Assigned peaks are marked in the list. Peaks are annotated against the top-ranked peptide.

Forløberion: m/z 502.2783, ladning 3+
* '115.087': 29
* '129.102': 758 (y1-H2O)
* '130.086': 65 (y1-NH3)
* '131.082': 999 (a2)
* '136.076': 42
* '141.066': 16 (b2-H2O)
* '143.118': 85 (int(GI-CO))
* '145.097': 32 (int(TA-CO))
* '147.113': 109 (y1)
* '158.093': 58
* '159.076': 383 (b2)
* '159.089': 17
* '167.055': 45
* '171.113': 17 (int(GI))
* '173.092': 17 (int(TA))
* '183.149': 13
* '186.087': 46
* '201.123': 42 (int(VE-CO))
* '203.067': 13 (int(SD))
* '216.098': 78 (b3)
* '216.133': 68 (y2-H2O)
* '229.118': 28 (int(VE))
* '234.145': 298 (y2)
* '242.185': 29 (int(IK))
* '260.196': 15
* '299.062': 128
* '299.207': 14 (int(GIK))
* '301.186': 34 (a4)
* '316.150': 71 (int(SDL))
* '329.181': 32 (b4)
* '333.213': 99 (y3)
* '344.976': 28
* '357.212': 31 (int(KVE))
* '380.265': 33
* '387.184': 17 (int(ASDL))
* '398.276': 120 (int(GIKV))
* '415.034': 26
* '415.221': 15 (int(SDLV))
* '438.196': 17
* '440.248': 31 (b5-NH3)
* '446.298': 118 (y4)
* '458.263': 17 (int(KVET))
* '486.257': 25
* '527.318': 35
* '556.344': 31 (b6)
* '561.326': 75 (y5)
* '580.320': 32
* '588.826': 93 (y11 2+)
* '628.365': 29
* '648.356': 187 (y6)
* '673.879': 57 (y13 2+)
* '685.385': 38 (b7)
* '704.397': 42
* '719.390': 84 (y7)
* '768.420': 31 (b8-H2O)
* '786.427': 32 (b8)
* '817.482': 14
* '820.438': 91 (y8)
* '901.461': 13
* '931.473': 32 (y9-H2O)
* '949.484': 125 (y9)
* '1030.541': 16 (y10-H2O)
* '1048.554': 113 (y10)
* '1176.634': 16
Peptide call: SAGIKVETASDLVSK, probability 0.99
Bond coverage: 13 of 14

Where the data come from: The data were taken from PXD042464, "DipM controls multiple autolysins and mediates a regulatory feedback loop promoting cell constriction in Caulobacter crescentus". The analysed material came from Caulobacter vibrioides. Sample details: strain: NA1000 derivative; material: cells; extract: anti-FLAG co-immunoprecipitation after formaldehyde crosslinking. The protein sample was treated with trypsin for digestion. Fragmentation was carried out by HCD, with Q Exactive Plus as the instrument.